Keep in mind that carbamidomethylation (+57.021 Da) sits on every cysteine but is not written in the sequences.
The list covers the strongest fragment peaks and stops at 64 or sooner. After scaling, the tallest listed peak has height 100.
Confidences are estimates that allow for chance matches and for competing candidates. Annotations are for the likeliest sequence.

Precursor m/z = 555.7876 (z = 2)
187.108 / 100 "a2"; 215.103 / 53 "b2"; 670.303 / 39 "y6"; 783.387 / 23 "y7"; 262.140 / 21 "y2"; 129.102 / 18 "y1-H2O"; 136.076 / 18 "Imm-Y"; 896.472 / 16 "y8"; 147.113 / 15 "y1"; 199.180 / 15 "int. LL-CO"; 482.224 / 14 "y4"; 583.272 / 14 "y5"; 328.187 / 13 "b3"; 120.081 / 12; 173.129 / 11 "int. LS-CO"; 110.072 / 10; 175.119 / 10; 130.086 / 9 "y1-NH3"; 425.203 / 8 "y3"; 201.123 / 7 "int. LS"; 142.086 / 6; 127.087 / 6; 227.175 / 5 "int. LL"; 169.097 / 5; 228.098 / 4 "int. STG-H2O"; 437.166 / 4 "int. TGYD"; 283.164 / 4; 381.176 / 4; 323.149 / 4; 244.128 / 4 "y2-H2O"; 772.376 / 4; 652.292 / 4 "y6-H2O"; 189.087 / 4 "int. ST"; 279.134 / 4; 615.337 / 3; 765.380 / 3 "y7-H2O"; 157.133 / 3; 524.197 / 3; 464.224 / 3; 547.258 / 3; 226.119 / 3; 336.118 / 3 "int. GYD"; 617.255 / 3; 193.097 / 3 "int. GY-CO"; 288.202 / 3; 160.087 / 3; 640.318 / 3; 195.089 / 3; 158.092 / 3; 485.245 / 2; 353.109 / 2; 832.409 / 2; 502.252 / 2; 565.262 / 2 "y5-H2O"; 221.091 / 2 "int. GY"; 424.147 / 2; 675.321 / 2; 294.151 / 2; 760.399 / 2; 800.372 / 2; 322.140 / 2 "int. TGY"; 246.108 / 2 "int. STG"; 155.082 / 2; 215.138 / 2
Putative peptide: DVLLSTGYDK - almost certain, 99%
Calculated monoisotopic mass: 1109.5605 Da | Explained intensity: 77% | Neutral mass: 1109.561 Da | Order not fixed by the main ion series: D1-V2

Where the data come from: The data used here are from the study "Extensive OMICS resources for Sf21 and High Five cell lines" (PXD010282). The study's record names Spodoptera frugiperda and Trichoplusia ni. Experimental condition: strain: Sf21; material: cells; extract: tryptic peptides, high pH reversed-phase prefractionated; method: MaxQuant Andromeda peak list, HCD FTMS. Proteolysis was carried out with trypsin. Fragment peaks have been charge-reduced to 1+ wherever their charge could be determined.